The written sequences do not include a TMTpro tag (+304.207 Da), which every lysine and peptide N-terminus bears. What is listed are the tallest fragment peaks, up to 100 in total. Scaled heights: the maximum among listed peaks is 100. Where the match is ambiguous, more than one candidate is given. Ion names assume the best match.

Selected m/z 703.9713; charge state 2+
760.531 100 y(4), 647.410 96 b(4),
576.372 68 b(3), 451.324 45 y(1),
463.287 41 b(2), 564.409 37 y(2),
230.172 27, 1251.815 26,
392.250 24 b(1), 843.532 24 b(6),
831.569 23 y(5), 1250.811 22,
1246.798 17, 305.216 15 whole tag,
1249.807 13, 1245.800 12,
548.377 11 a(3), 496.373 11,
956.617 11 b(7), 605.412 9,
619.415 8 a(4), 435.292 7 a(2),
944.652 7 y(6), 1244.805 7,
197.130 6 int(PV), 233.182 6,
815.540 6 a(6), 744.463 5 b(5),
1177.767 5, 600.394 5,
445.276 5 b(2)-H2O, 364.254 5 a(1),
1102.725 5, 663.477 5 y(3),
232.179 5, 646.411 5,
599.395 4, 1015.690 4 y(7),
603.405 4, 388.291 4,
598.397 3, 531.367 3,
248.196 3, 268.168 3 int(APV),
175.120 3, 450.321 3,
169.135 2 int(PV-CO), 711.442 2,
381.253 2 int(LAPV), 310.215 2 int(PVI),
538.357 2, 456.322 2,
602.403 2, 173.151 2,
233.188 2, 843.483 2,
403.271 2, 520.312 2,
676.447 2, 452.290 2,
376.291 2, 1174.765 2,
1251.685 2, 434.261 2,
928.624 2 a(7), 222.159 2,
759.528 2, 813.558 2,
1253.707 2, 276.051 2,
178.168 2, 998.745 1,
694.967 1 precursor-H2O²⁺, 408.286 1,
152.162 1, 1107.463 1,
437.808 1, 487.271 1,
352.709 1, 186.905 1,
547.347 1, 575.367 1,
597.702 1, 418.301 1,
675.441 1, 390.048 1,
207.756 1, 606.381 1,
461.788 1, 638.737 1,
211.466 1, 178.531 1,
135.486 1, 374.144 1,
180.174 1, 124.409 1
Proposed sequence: SALAPVIK
Probability correct: 0.99
PTMs: only the fixed ones
Precursor mass error: +9.0 ppm
Intensity explained: 68%
Cleavages seen: 7 of 7
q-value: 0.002
Protein: Intraflagellar transport protein 81 homolog (Ift81, O35594)
Protein positions: 502-509
Stretches of unproven order: none

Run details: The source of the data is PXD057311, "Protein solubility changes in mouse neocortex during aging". The sample was taken from Mus musculus. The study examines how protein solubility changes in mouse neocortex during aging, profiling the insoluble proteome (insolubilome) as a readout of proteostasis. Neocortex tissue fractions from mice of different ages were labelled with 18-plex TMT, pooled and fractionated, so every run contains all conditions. Digestion enzyme: trypsin. The instrument in this experiment was Orbitrap Exploris 480; ions were fragmented by HCD.